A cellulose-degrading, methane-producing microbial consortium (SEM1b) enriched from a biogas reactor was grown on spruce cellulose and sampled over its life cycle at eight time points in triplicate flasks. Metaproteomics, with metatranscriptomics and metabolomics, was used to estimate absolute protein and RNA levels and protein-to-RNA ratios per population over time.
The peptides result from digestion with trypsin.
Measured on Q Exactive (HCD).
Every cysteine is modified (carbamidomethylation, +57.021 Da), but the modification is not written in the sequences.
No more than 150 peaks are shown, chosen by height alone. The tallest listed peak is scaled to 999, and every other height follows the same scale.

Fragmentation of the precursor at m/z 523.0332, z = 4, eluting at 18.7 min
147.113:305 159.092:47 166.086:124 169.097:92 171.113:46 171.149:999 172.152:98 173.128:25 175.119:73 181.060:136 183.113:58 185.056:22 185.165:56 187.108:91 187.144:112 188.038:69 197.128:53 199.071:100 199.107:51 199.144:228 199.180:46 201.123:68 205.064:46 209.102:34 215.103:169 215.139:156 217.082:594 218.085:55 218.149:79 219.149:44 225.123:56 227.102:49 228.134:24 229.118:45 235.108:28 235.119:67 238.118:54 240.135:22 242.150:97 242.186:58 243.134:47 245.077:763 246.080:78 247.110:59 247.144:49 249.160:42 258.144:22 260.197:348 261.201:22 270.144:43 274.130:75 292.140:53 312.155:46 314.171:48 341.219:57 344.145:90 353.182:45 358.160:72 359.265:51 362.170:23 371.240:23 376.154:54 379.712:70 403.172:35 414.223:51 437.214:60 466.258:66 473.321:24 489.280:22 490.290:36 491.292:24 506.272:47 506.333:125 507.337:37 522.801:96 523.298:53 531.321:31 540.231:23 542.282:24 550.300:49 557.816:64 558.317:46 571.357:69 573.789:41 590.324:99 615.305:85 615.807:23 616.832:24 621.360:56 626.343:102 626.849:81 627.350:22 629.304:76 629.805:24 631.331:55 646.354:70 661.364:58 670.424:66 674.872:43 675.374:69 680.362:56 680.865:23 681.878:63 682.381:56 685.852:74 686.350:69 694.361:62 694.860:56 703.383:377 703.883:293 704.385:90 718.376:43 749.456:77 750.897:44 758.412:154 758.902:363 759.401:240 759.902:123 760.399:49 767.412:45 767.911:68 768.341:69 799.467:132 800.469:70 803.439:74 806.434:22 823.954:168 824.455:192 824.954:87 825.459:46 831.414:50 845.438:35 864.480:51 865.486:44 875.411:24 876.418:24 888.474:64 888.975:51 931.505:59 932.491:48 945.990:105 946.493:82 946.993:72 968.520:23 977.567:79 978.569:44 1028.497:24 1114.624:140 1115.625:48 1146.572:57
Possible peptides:
- VVDELQGPHHLDKDFVLK	99%
Formula: C95H149N25O28
Calculated mass: 2088.1004 Da
Precursor error: +1.6 ppm
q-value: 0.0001
Source protein: Amidohydrolase family (COPRO5265_1117, B5Y9H8)
Location: 328-345
Taxon: Coprothermobacter proteolyticus
Neutral mass: 2088.104 Da
Peak identities:
* 147.11 = y1
* 171.15 = a2
* 172.15 = a2 13C
* 199.14 = b2
* 242.19 = y2-H2O
* 260.20 = y2
* 261.20 = y2 13C
* 292.14 = int(GPH)
* 314.17 = b3
* 344.15 = int(VDE)
* 358.16 = int(DEL)
* 359.27 = y3
* 362.17 = int(DFV)
* 506.33 = y4
* 507.34 = y4 13C
* 557.82 = y9(2+)
* 558.32 = y9(2+) 13C
* 621.36 = y5
* 626.34 = y10(2+)
* 626.85 = y10(2+) 13C
* 627.35 = y10(2+) 13C2
* 674.87 = y11(2+)
* 675.37 = y11(2+) 13C
* 703.38 = y12(2+)
* 703.88 = y12(2+) 13C
* 704.39 = y12(2+) 13C2
* 749.46 = y6
* 758.41 = y13-H2O(2+)
* 758.90 = y13-NH3(2+)
* 759.40 = y13-NH3(2+) 13C
* 759.90 = y13-NH3(2+) 13C2
* 760.40 = y13-NH3(2+) 13C3
* 767.41 = y13(2+)
* 767.91 = y13(2+) 13C
* 823.95 = y14(2+)
* 824.46 = y14(2+) 13C
* 824.95 = y14(2+) 13C2
* 825.46 = y14(2+) 13C3
* 864.48 = y7
* 865.49 = y7 13C
* 888.47 = y15(2+)
* 888.98 = y15(2+) 13C
* 945.99 = y16(2+)
* 946.49 = y16(2+) 13C
* 946.99 = y16(2+) 13C2
* 977.57 = y8
* 978.57 = y8 13C
* 1114.62 = y9
* 1115.63 = y9 13C